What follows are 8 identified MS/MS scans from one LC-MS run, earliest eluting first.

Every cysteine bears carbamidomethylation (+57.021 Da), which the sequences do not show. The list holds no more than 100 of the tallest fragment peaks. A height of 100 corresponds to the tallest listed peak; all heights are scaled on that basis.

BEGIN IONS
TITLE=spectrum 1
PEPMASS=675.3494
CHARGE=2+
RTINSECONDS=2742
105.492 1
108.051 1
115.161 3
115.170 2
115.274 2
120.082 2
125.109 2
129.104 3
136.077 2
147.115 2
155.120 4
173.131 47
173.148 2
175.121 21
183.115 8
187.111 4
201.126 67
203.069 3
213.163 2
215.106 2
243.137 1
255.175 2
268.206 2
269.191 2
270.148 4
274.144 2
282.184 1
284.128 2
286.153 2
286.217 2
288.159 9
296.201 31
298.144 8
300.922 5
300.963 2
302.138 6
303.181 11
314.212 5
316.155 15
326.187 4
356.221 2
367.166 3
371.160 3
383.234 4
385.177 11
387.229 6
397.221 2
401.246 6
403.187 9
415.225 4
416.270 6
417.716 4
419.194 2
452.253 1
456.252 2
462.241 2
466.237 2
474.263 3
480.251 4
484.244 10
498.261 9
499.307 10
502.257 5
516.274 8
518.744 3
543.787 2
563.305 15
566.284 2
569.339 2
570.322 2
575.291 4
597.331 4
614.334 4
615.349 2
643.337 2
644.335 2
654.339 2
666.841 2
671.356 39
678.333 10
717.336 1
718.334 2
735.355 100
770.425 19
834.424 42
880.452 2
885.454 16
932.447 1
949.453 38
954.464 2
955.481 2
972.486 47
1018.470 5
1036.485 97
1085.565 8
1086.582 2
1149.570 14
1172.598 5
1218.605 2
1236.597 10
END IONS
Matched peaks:
mz,ion
175.121,y1 +R
303.181,y2 +Q
416.270,y3 +I
563.305,y4 +M[Oxidation]
678.333,y5 +D
735.355,y6 +G
834.424,y7 +V
417.716,y7++
949.453,y8 +D
1036.485,y9 +S
518.744,y9++
1149.570,y10 +I
575.291,y10++
1236.597,y11 +S
201.126,b2 +LS
314.212,b3 +I
401.246,b4 +S
516.274,b5 +D
615.349,b6 +V
286.153,y2-NH3
499.307,y4-CH4SO
614.334,y5-CH4SO
671.356,y6-CH4SO
718.334,y6-NH3
770.425,y7-CH4SO
885.454,y8-CH4SO
972.486,y9-CH4SO
1018.470,y9-H2O
566.284,y10-H2O++
1172.598,y11-CH4SO
1218.605,y11-H2O
183.115,b2-H2O
296.201,b3-H2O
383.234,b4-H2O
498.261,b5-H2O
597.331,b6-H2O
173.131,a2
286.217,a3
666.841,p-NH3++
187.111,internal DV-CO
203.069,internal SD
215.106,internal DV
270.148,internal SIS-H2O
284.128,internal SDV-H2O
288.159,internal SIS
298.144,internal ISD-H2O
302.138,internal SDV
316.155,internal ISD
403.187,internal SISD
415.225,internal ISDV
Proposed peptide: LSISDVGDM[Oxidation]IQR (0.99)
Mods: oxidation on M9; Precursor error: +13.8 ppm; Explained intensity: 85%

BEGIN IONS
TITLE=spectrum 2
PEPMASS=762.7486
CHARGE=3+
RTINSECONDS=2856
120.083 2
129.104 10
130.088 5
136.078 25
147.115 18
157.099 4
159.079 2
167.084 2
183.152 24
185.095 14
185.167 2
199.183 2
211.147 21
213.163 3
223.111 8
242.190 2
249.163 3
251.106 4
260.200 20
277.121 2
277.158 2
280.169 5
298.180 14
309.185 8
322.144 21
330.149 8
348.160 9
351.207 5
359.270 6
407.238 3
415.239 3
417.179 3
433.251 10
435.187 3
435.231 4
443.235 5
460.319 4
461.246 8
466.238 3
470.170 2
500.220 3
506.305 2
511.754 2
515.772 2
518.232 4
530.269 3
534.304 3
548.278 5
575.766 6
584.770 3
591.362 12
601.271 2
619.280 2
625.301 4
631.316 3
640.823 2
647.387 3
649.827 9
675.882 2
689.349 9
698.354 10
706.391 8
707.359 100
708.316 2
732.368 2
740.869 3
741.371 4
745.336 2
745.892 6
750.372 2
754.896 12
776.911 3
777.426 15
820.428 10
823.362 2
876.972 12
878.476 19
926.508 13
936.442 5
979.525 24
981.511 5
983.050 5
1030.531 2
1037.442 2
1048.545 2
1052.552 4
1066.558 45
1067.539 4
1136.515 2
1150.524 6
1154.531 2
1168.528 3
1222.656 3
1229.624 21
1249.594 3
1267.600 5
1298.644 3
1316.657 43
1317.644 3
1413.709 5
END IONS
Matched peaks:
mz,ion
147.115,y1 +K
260.200,y2 +I
359.270,y3 +V
981.511,y9
1052.552,y10 +A
1222.656,y12 +GL
675.882,y13++ +K
776.911,y15++ +SD
876.972,y17++ +IS
926.508,y18++ +V
983.050,y19++ +I
159.079,b2 +TG
322.144,b3 +Y
435.231,b4 +I
534.304,b5 +V
647.387,b6 +I
820.428,b16++
129.104,y1-H2O
130.088,y1-NH3
242.190,y2-H2O
506.305,a5
136.078,immonium Y
Proposed peptide: TGYIVISSDKGLAGNYNSSVIK (0.99)
Mods: none; Precursor error: +14.7 ppm; Explained intensity: 22%

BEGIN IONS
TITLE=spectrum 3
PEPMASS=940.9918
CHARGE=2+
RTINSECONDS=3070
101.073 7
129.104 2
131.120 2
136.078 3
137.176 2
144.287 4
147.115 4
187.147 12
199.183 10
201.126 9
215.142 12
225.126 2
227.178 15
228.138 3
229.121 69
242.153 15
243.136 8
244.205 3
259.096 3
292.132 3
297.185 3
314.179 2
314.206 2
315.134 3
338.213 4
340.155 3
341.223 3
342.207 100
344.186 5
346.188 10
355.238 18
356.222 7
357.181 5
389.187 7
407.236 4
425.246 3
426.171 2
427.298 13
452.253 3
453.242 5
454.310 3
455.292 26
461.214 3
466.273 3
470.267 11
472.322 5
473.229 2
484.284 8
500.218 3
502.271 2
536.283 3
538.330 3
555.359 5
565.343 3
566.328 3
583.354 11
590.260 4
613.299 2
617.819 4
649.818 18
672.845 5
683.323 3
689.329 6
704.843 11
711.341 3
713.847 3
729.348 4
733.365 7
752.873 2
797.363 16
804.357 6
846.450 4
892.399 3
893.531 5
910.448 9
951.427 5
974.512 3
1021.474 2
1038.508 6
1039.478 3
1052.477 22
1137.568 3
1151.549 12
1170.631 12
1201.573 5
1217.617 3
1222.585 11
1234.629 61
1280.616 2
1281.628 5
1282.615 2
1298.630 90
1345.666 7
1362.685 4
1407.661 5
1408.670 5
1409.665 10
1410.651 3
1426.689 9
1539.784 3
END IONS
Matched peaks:
mz,ion
147.115,y1 +K
407.236,y3 +M[Oxidation]I
536.283,y4 +E
683.323,y5 +M[Oxidation]
797.363,y6 +N
910.448,y7 +I
1038.508,y8 +Q
1201.573,y9 +Y
1298.630,y10 +P
649.818,y10++
1426.689,y11 +Q
713.847,y11++
1539.784,y12 +L
229.121,b2 +VE
342.207,b3 +L
455.292,b4 +L
583.354,b5 +Q
129.104,y1-H2O
733.365,y6-CH4SO
846.450,y7-CH4SO
974.512,y8-CH4SO
1021.474,y8-NH3
1137.568,y9-CH4SO
1234.629,y10-CH4SO
1280.616,y10-H2O
617.819,y10-CH4SO++
1362.685,y11-CH4SO
1408.670,y11-H2O
1409.665,y11-NH3
704.843,y11-H2O++
565.343,b5-H2O
566.328,b5-NH3
201.126,a2
427.298,a4
555.359,a5
199.183,internal LL-CO
225.126,internal EL-H2O
227.178,internal LL
228.138,internal IN
242.153,internal LQ
243.136,internal EL
292.132,internal YQ
338.213,internal ELL-H2O
355.238,internal LLQ
356.222,internal ELL
389.187,internal QPY
484.284,internal ELLQ
502.271,internal LQPY
101.073,immonium Q
136.078,immonium Y
Proposed peptide: VELLQPYQINM[Oxidation]EM[Oxidation]IK (0.99)
Mods: oxidation on M11 and oxidation on M13; Precursor error: +14.2 ppm; Explained intensity: 72%; Protein match: Ornithine carbamoyltransferase (argF, A0AAW9K323); Location: 247-261
Looks chimeric with: TLEEGQAVTFDVEDGNR [z=2] - b2 215.142, b3 344.186, y3 346.188, y4 461.214, b4 473.229, y5 590.260, y6 689.329, b7 729.348, y7 804.357, y8 951.427, y9 1052.477, y10 1151.549, y11 1222.585, y13 1407.661

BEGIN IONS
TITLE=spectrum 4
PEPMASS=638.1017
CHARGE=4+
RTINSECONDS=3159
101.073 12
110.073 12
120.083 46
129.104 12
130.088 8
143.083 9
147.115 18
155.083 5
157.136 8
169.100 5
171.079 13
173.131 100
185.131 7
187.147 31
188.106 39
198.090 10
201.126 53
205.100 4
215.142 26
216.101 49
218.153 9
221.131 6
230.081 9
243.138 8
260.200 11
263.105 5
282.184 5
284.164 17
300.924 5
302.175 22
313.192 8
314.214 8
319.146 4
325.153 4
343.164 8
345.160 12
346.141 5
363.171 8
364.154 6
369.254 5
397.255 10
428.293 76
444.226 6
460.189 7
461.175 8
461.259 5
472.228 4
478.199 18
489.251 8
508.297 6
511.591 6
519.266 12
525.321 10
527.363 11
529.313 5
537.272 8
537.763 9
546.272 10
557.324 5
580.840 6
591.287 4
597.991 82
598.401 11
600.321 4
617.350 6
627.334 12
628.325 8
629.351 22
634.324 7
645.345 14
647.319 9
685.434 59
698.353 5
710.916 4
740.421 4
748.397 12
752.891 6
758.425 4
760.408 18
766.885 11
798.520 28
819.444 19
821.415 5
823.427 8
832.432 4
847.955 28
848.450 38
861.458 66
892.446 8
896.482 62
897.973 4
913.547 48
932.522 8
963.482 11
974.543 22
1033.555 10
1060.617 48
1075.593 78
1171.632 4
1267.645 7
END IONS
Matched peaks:
mz,ion
147.115,y1 +K
260.200,y2 +L
525.321,y4 +QH
580.840,y10++
710.916,y12++ +FL
819.444,y14++ +GC
847.955,y15++ +G
896.482,y16++ +P
597.991,y16+++
205.100,b2 +FG
489.251,b5 +QGV
645.345,b7 +VG
758.425,b8 +L
129.104,y1-H2O
130.088,y1-NH3
508.297,y4-NH3
472.228,b5-NH3
627.334,b7-H2O
740.421,b8-H2O
461.259,a5
617.350,a7
313.192,internal GVVG
369.254,internal VVGL
101.073,immonium Q
110.073,immonium H
120.083,immonium F
848.450,y15++ M+1
Proposed peptide: FGQGVVGLPGGCFLGPRPIDQHLK (0.99)
Mods: only the fixed ones; Precursor error: +15.8 ppm; Explained intensity: 27%; Protein match: UDP-N-acetylglucosamine 1-carboxyvinyltransferase (murA, A0AAW9K6L0); Location: 105-128

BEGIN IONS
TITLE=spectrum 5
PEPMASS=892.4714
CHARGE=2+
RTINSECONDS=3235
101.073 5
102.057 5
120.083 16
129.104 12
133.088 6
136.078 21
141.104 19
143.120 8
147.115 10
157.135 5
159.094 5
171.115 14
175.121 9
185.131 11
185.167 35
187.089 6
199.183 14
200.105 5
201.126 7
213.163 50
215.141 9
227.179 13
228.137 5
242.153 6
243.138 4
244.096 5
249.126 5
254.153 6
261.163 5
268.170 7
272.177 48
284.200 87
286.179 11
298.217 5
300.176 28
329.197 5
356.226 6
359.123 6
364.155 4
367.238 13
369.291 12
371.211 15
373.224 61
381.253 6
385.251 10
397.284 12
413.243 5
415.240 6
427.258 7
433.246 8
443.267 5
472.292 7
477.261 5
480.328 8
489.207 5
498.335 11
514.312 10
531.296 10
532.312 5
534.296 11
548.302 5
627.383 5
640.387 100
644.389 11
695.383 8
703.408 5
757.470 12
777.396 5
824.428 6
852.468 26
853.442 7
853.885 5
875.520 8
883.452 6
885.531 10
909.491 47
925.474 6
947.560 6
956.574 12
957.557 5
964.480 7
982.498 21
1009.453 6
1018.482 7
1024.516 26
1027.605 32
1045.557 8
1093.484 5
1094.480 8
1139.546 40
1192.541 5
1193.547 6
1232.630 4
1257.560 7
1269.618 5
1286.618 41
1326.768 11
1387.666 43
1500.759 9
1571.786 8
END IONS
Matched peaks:
mz,ion
175.121,y1 +R
272.177,y2 +P
373.224,y3 +T
472.292,y4 +V
640.387,y6 +PA
852.468,y8 +PD
909.491,y9 +G
1024.516,y10 +D
1139.546,y11 +D
1286.618,y12 +F
1387.666,y13 +T
1500.759,y14 +L
1571.786,y15 +A
213.163,b2 +VI
284.200,b3 +A
397.284,b4 +L
498.335,b5 +T
777.396,y15-H2O++
480.328,b5-H2O
185.167,a2
369.291,a4
143.120,internal AV-CO
157.135,internal IA-CO
171.115,internal AV
185.131,internal IA
201.126,internal VT
215.141,internal LT
249.126,internal TF
268.170,internal PAV
286.179,internal ALT
298.217,internal IAL
364.155,internal TFD
120.083,immonium F
Proposed peptide: VIALTFDDGPDPAVTPR (0.90)
Mods: none; Precursor error: +7.3 ppm; Explained intensity: 58%; Protein match: Polysaccharide deacetylase family protein (RAK27_15735, A0AAW9JU72); Location: 280-296

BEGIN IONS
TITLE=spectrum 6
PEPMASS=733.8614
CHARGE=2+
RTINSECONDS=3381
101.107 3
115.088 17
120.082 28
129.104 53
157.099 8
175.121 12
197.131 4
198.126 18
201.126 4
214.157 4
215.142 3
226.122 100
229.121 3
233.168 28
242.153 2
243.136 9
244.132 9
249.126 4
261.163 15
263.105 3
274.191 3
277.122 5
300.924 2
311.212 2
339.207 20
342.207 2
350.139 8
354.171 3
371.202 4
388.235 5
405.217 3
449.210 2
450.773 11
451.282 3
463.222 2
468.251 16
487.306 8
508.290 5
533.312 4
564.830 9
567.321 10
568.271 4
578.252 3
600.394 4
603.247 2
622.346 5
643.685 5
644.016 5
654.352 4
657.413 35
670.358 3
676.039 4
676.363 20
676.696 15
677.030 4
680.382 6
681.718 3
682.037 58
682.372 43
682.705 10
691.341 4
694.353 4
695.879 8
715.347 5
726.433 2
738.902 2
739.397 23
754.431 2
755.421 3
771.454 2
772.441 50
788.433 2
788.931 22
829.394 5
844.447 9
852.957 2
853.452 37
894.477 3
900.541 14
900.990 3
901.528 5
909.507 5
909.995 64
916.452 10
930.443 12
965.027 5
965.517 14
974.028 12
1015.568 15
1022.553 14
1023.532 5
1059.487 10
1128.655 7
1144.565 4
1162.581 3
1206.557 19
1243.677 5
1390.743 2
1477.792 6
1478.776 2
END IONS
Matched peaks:
mz,ion
175.121,y1 +R
405.217,y3 +TE
715.347,y5 +FY
829.394,y6 +N
930.443,y7 +T
1059.487,y8 +E
1206.557,y9 +F
261.163,b2 +FL
233.168,a2
120.082,immonium F
Proposed peptide: FLFETNFYTER (0.90)
Mods: none; Precursor error: +13.9 ppm; Explained intensity: 12%; Protein match: M3 family oligoendopeptidase (RAK27_06750, A0AAW9JS55); Location: 463-473
Looks chimeric with: GVPQIEVSFDIDKNGIVNVR [z=3] - b2 157.099, y2 274.191, y3 388.235, y4 487.306, y5 600.394, y6 657.413, y7 771.454

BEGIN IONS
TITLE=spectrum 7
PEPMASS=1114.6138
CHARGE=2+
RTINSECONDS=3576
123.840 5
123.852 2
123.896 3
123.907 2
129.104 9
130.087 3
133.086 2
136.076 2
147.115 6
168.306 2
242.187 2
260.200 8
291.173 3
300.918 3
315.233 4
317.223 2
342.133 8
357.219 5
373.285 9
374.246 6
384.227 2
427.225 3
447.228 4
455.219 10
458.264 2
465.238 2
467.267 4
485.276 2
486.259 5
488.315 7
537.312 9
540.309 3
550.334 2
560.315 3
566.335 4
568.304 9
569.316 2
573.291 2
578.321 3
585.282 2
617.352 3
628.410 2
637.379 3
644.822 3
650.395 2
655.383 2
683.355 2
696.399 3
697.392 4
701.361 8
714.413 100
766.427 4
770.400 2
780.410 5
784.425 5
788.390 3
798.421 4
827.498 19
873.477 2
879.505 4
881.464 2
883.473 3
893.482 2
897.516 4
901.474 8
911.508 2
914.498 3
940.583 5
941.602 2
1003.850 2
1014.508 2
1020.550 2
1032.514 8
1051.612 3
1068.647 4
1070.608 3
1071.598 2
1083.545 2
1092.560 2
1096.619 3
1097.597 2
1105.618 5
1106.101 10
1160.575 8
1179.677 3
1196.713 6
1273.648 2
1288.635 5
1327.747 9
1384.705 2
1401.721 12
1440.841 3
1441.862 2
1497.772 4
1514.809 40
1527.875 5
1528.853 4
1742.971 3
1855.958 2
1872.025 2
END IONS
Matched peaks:
mz,ion
147.115,y1 +K
260.200,y2 +L
373.285,y3 +L
488.315,y4 +D
617.352,y5 +E
714.413,y6 +P
827.498,y7 +I
940.583,y8 +I
1068.647,y9 +Q
1196.713,y10 +Q
1327.747,y11 +M
1440.841,y12 +L
1527.875,y13 +S
1742.971,y15 +SQ
242.187,b2 +KI
357.219,b3 +D
486.259,b4 +E
573.291,b5 +S
788.390,b7 +QS
901.474,b8 +L
1032.514,b9 +M
1160.575,b10 +Q
1288.635,b11 +Q
644.822,b11++
1401.721,b12 +I
701.361,b12++
1514.809,b13 +I
129.104,y1-H2O
130.087,y1-NH3
696.399,y6-H2O
697.392,y6-NH3
1051.612,y9-NH3
1179.677,y10-NH3
883.473,b8-H2O
1014.508,b9-H2O
1384.705,b12-NH3
1497.772,b13-NH3
458.264,a4
873.477,a8
1106.101,p-NH3++
342.133,internal PED
455.219,internal IPED
568.304,internal PEDLL
Proposed peptide: KIDESQSLMQQIIPEDLLK (0.99)
Mods: none; Precursor error: +16.2 ppm; Explained intensity: 69%; Protein match: ATP-dependent Clp protease ATP-binding subunit ClpX (clpX, A0AAW9K002); Location: 273-291

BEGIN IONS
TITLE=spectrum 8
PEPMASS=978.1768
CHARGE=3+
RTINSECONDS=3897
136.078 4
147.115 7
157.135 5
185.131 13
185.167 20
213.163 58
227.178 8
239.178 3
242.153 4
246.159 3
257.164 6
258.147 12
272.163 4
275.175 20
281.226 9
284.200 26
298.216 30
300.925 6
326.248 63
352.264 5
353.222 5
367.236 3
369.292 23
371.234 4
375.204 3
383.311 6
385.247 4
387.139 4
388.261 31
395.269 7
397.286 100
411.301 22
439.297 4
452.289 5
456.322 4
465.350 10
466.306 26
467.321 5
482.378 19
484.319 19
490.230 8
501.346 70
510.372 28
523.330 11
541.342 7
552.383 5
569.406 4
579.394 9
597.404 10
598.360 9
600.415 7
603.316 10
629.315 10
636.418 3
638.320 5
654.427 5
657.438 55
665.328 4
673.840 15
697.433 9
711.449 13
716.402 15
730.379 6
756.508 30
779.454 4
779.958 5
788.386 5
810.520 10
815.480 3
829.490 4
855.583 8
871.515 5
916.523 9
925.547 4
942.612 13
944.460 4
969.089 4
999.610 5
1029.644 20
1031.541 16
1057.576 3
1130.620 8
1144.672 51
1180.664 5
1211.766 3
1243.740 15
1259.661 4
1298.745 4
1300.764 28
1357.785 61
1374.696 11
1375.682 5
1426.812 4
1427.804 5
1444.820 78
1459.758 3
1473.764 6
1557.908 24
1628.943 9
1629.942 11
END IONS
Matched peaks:
mz,ion
246.159,y2 +AR
375.204,y3 +E
490.230,y4 +D
603.316,y5 +I
716.402,y6 +L
829.490,y7 +I
916.523,y8 +S
1031.541,y9 +D
1130.620,y10 +V
1259.661,y11 +E
1374.696,y12 +D
1473.764,y13 +V
788.386,b6
638.320,b10++
673.840,b11++ +A
1459.758,b12 +I
730.379,b12++
387.139,b3-H2O
629.315,b10-H2O++
665.328,b11-NH3++
136.078,immonium Y
Proposed peptide: EQM[Oxidation]VQRPLNYAIVDEVDSILIDEAR (0.90)
Mods: oxidation on M3; Precursor error: +14.9 ppm; Explained intensity: 11%; Protein match: Protein translocase subunit SecA (secA, A0AAW9JZ44); Location: 194-218

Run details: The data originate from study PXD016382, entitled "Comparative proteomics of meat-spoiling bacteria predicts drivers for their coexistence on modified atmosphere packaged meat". Recorded for this sample: material: bacterial cells; medium: meat simulation medium; time: exponential growth phase. Cleaved with trypsin. Instrument: Q Exactive HF-X, HCD.